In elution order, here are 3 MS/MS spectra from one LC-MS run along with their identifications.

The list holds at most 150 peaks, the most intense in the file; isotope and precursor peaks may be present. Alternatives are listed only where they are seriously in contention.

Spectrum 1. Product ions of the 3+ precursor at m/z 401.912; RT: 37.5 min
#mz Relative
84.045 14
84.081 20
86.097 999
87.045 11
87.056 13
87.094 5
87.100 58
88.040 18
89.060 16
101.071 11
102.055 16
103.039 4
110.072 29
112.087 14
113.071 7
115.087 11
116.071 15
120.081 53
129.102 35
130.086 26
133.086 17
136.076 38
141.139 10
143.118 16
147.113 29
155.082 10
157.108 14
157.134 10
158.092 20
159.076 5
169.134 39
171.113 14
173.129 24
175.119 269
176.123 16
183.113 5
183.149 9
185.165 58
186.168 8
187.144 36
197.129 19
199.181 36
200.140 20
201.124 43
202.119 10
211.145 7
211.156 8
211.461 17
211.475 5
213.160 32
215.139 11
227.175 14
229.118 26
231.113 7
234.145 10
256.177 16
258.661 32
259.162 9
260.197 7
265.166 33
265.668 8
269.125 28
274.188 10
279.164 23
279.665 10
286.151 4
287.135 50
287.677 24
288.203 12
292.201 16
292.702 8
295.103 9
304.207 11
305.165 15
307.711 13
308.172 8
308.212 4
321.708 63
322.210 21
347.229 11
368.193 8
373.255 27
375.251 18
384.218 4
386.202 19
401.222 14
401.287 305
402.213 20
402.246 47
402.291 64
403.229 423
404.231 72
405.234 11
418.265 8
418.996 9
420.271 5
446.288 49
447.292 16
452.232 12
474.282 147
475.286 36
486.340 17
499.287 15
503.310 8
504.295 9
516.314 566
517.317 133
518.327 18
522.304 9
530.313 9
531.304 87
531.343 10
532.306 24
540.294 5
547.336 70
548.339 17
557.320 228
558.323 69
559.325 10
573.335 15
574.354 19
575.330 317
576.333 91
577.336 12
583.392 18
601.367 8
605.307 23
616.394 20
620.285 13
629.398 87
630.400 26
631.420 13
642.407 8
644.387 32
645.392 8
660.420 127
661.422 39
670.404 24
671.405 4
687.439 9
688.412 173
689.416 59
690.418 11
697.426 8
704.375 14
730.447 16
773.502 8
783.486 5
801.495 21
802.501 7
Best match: RVFATILVER (firm, 99%)
Modified residues: none | Calculated mass: 1202.7135 Da | Matched intensity: 65% | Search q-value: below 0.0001 | From protein: GTPase Era (era, Q0K8N4) | Position in protein: 244-253 | Measured neutral mass: 1202.714 Da
Peaks accounted for:
ion	m/z
imm L/I	86.097
y4	516.314
b5	575.330
y1	175.119
b5-H2O	557.320
b6	688.412
b4	474.282
y4 iso1	517.317
a6	660.420
b5 iso1	576.333
y5	629.398
a5	547.336
b5-H2O iso1	558.323
b6 iso1	689.416
LV-CO internal	185.165
b2-NH3++	120.081
y2-NH3	287.135
a4	446.288
VE-CO internal	201.124
a6 iso1	661.422
b4 iso1	475.286
TI-CO internal	187.144
IL-CO internal	199.181
LV internal	213.160
y4++	258.661
VE internal	229.118
y5 iso1	630.400
b6-H2O	670.404
b5-H2O++	279.164
b7	801.495
y1-NH3	158.092
y3-NH3	386.202
TI-H2O internal	197.129
a3	375.251
a5 iso1	548.339
y1 iso1	176.123
imm E	102.055
y6	730.447
a4 iso1	447.292
b2	256.177
y4-NH3	499.287
imm R-NH3	112.087
y1-H2O	157.108
imm E-H2O	84.045
IL internal	227.175
b5 iso2	577.336
b6 iso2	690.418
TI internal	215.139
y3++	202.119
b5-H2O++ iso1	279.665
b5-H2O iso2	559.325
y4++ iso1	259.162
a7	773.502
LV-CO internal iso1	186.168
b7 iso1	802.501
b7-H2O	783.486
b6-H2O iso1	671.405
y2-H2O	286.151

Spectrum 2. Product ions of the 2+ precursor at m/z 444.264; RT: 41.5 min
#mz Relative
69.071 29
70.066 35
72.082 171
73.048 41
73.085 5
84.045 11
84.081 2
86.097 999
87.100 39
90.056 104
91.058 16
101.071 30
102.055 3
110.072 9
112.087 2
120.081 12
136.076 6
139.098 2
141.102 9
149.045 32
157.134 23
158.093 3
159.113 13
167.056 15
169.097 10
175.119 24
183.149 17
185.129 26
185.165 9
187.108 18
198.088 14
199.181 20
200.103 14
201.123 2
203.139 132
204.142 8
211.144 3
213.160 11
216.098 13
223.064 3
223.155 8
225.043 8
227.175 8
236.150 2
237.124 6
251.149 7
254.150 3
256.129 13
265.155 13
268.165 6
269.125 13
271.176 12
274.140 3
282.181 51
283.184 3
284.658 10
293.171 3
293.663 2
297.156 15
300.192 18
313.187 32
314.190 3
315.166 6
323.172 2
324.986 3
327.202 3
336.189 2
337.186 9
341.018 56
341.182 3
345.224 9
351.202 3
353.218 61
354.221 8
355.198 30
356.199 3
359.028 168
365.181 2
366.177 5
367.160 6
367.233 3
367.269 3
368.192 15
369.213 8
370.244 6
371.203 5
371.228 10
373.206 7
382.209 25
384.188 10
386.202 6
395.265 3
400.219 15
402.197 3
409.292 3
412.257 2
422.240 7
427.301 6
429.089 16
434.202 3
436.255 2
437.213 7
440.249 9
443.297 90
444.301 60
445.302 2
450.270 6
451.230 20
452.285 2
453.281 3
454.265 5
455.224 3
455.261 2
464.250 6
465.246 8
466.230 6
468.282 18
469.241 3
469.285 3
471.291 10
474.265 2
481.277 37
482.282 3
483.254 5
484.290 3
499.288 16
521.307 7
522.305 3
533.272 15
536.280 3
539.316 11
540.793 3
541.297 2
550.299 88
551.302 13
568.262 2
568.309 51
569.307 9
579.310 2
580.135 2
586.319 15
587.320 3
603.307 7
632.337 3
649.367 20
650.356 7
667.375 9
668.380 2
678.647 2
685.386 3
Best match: LAQSVSVIA (firm, 99%)
Modified residues: none | Calculated mass: 886.5124 Da | Matched intensity: 61% | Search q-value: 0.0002 | From protein: 2-Keto-3-deoxygluconate kinase (kdgK, Q0K1X2) | Position in protein: 303-311 | Measured neutral mass: 886.513 Da
Peaks accounted for:
ion	m/z
imm L/I	86.097
imm V	72.082
y2	203.139
y1	90.056
SVI-H2O internal	282.181
b6-H2O	568.309
imm L/I iso1	87.100
b5-H2O	481.277
b3	313.187
imm Q	101.071
b2	185.129
b4-H2O	382.209
a2	157.134
SVI internal	300.192
SV internal	187.108
y1 iso1	91.058
b5	499.288
b6	586.319
QSV-H2O internal	297.156
b4	400.219
AQ internal	200.103
QS-H2O internal	198.088
SVS-H2O internal	256.129
SV-CO internal	159.113
QS internal	216.098
imm Q-NH3	84.045
VI internal	213.160
SV-H2O internal	169.097
y4-H2O	371.228
a5	471.291
VI-CO internal	185.165
b7-H2O	667.375
b6-H2O iso1	569.307
y2 iso1	204.142
SVSV internal	373.206
QSV internal	315.166
AQSV internal	386.202
imm V iso1	73.085
b5-H2O iso1	482.282
b6 iso1	587.320
SVS internal	274.140
SVI-H2O internal iso1	283.184
b7	685.386
QSVS internal	402.197
b3 iso1	314.190
b7-H2O iso1	668.380
Apparently also in the isolation window: LIAPIAM(+15.99)EEGLR, 3+, precursor 443.58. Ions: y1 175.119, b2 227.175, y3 345.224, b4 395.265, y4 474.265, y5 603.307

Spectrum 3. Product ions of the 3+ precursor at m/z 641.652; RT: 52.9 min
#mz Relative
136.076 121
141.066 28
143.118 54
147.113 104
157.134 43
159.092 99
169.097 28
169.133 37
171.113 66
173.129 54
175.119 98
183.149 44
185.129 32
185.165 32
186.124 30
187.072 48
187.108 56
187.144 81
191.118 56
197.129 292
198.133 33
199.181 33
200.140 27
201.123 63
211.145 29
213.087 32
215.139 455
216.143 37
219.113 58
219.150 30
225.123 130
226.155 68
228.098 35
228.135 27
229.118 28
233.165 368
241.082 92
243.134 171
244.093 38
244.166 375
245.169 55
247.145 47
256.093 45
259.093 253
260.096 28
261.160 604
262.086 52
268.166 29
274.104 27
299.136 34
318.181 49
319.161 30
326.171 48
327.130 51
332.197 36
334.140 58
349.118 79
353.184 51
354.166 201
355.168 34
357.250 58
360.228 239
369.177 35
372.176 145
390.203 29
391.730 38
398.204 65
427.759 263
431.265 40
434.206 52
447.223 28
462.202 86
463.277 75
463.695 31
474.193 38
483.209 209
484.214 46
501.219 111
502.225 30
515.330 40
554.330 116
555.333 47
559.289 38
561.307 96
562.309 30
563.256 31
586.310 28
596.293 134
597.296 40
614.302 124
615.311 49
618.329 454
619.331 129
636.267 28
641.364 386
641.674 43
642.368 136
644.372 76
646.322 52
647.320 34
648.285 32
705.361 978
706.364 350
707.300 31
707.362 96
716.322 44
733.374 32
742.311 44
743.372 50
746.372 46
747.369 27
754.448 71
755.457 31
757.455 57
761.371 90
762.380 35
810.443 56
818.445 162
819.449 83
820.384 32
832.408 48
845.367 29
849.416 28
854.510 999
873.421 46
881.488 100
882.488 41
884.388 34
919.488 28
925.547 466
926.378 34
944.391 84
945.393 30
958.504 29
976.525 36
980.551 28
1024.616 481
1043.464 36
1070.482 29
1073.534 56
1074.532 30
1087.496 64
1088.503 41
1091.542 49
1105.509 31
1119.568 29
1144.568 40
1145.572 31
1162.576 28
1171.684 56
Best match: EIEELFADGTISGGM(+15.99)LPK (firm, 99%)
Modified residues: oxidation on M15 | Calculated mass: 1921.9343 Da | Matched intensity: 48% | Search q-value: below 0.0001 | From protein: Acetylglutamate kinase (argB, Q0KF61) | Position in protein: 245-262 | Measured neutral mass: 1921.934 Da
Peaks accounted for:
ion	m/z
y7	705.361
a2	215.139
y6	618.329
y7-CH4SO	641.364
y2	244.166
y7 iso1	706.364
b4-H2O	483.209
b3-H2O	354.166
b2	243.134
y8	818.445
b3	372.176
y7-CH4SO iso1	642.368
b5-H2O	596.293
b2-H2O	225.123
y6 iso1	619.331
b5	614.302
y6-CH4SO	554.330
b4	501.219
y1	147.113
y5	561.307
y7 iso2	707.362
b6	761.371
y8 iso1	819.449
SGGM(+15.99) internal	349.118
y8-CH4SO	754.448
y2-H2O	226.155
b10-H2O	1087.496
y3	357.250
FAD internal	334.140
y11-H2O	1073.534
y2 iso1	245.169
y13-H2O++	646.322
GGM(+15.99) internal	262.086
y7++	353.184
b5 iso1	615.311
y11	1091.542
b7	832.408
y6-CH4SO iso1	555.333
b4-H2O iso1	484.214
DGT-H2O internal	256.093
b10-H2O iso1	1088.503
y12-H2O	1144.568
b5-H2O iso1	597.296
ADG internal	244.093
a2 iso1	216.143
LFA internal	332.197
b6 iso1	762.380
b3-H2O iso1	355.168
a6	733.374
y8-CH4SO iso1	755.457
b10	1105.509
y12-H2O iso1	1145.572
y5 iso1	562.309
y11-H2O iso1	1074.532
b4 iso1	502.225
ELF internal	390.203
y10-H2O	958.504
y12	1162.576
a5	586.310
y9	919.488
LFAD internal	447.223
DGT internal	274.104

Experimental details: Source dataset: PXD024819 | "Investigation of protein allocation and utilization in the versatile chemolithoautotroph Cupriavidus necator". Taxon: Cupriavidus necator H16. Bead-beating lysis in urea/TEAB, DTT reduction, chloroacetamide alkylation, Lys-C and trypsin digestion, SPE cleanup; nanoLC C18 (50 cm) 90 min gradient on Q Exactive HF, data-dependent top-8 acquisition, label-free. Recorded for this sample: strain: H16 (DSM 428); genome: GCA_000009285.2; material: whole cells; setting: chemostat steady state; medium: minimal medium, ammonium limitation (fructose carbon source); dilution rate: 0.25 per hour. enzyme=trypsin. MS instrument: Q Exactive HF | fragmentation: HCD.